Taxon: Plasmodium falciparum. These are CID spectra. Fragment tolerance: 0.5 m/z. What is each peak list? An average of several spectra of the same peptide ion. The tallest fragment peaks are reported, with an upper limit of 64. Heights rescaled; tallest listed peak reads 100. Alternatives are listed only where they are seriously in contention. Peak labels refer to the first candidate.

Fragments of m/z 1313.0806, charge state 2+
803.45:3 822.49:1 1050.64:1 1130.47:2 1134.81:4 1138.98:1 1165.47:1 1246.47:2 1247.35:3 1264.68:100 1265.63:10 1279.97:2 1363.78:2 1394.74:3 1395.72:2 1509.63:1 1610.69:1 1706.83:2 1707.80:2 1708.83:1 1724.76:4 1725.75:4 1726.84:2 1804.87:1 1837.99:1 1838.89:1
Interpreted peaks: 1394.74 (y12), 1724.76 (y15), 1804.87 (b15), 1707.80 (y15-NH3), 1363.78 (b12-H3PO4), 1134.81 (b20-H3PO4²⁺), 1395.72 (y12 13C), 1708.83 (y15-NH3 13C), 1725.75 (y15 13C)
Leading candidate: SYS(ph)KELINTDMVNNDNQFGDLK (leaning) or S(ph)YSKELINTDMVNNDNQFGDLK (doubtful)
The peaks do not settle the modification site.